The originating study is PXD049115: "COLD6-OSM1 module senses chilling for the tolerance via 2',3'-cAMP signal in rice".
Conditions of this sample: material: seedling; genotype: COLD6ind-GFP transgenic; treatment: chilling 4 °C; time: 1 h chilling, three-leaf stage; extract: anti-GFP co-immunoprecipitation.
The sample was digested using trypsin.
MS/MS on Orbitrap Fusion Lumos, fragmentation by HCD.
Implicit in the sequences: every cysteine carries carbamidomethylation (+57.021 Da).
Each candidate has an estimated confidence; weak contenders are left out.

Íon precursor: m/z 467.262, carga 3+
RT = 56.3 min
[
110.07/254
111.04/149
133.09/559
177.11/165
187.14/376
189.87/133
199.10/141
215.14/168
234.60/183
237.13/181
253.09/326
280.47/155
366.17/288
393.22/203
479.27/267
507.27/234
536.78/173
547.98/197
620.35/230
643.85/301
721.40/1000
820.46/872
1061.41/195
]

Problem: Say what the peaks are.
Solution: 507.27 = y(4), 620.35 = y(5), 721.40 = y(6), 820.46 = y(7), 479.27 = y(8)++, 536.78 = y(9)++, 643.85 = y(11)++, 215.14 = b(2), 187.14 = a(2), 237.13 = int HV, 253.09 = int DH, 366.17 = int LDH, 110.07 = Imm-H

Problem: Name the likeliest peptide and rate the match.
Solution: ITLDHVTLNFAR [99%]

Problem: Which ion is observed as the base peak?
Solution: That's y(6) at m/z 721.40, in other words the last 6 residues (TLNFAR), charge 1+.

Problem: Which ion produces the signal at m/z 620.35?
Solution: m/z 620.35, ion y(5), the last 5 residues (LNFAR), charge 1+.